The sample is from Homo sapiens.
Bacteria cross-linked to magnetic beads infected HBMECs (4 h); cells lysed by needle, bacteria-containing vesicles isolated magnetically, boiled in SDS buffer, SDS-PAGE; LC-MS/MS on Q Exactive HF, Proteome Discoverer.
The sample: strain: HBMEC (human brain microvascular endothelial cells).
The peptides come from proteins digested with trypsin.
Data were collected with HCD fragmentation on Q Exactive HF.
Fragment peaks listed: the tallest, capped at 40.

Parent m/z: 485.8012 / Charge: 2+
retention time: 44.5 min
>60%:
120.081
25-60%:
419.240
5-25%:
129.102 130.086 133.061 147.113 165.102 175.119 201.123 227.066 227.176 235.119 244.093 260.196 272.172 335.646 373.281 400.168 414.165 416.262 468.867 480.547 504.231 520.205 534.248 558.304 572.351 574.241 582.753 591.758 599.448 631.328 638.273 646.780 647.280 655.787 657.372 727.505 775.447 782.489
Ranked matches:
* DQQLLLLK, 90%
PTMs: none
Formula: C44H79N11O13
Theoretical neutral mass: 969.5859 Da
Mass error: +2.0 ppm
Explained intensity: 15%
Cleavages seen: 5 of 7
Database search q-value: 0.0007
Protein match: Acyl-CoA:lysophosphatidylglycerol acyltransferase 1 (LPGAT1, Q92604)
Residues: 157-164
Protein's organism: Homo sapiens
Residues the ladder does not order: D1-Q2
Fragment matches: 129.102 [y1-H2O], 130.086 [y1-NH3], 147.113 [y1], 227.066 [b2-NH3], 244.093 [b2], 260.196 [y2], 373.281 [y3], 599.448 [y5], 727.505 [y6]